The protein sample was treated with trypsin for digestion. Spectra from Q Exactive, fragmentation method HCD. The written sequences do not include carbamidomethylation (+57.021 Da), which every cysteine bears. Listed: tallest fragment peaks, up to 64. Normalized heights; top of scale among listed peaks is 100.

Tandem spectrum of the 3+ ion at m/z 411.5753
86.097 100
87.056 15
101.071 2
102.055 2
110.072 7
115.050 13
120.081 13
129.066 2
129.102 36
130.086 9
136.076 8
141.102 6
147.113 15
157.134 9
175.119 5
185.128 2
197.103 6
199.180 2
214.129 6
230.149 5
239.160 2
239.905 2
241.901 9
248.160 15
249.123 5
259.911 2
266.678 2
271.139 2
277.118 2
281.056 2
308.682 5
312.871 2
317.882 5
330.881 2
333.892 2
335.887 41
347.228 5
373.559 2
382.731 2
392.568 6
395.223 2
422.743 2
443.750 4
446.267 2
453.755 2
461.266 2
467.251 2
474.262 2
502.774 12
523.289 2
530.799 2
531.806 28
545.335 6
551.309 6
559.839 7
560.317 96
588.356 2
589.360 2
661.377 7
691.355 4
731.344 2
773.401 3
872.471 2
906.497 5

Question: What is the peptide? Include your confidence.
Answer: IGRPGYK[GG]VTK
Probability correct: 99%

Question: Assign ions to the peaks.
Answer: 86.097 imm. L/I, 129.102 y1-18, 130.086 y1-17, 136.076 imm. Y, 147.113 y1, 214.129 int GR, 230.149 y2-18, 248.160 y2, 347.228 y3, 443.750 b7(2+), 453.755 y7(2+), 523.289 y8-17(2+), 531.806 y8(2+), 551.309 y9-18(2+), 560.317 y9(2+), 906.497 y7

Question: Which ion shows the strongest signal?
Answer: m/z 86.097 represents imm. L/I, namely the immonium ion of leucine or isoleucine.

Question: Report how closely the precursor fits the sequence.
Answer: Expected m/z 411.5752; deviation +0.3 ppm.